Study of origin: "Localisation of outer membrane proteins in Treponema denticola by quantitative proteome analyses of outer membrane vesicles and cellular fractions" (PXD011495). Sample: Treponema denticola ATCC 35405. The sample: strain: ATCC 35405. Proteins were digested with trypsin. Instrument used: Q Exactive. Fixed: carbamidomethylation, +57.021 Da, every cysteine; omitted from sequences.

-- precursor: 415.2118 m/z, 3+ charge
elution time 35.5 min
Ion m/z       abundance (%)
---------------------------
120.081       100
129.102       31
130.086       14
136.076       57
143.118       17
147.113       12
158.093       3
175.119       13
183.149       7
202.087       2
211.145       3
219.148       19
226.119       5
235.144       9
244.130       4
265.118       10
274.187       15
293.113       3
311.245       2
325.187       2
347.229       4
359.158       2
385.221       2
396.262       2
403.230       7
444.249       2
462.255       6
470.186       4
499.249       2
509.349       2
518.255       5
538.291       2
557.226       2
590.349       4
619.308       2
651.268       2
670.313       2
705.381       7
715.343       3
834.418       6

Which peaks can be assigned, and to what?
120.081 -> imm(F) | 129.102 -> y_1-18 | 130.086 -> y_1-17 | 136.076 -> imm(Y) | 147.113 -> y_1 | 219.148 -> a_2 | 244.130 -> int. DK | 265.118 -> int. YE-28 | 293.113 -> int. YE | 347.229 -> y_3 | 359.158 -> int. DKD | 444.249 -> y_4-18 | 462.255 -> y_4 | 499.249 -> y_8^2 | 590.349 -> y_5 | 705.381 -> y_6 | 834.418 -> y_7

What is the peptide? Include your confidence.
FVYEDKDSIK [confident]
Probably co-isolated: GLKPINTDEVR [z=3] - 175.119 -> y_1 | 274.187 -> y_2 | 396.262 -> b_4 | 403.230 -> y_3 | 509.349 -> b_5 | 518.255 -> y_4 | 619.308 -> y_5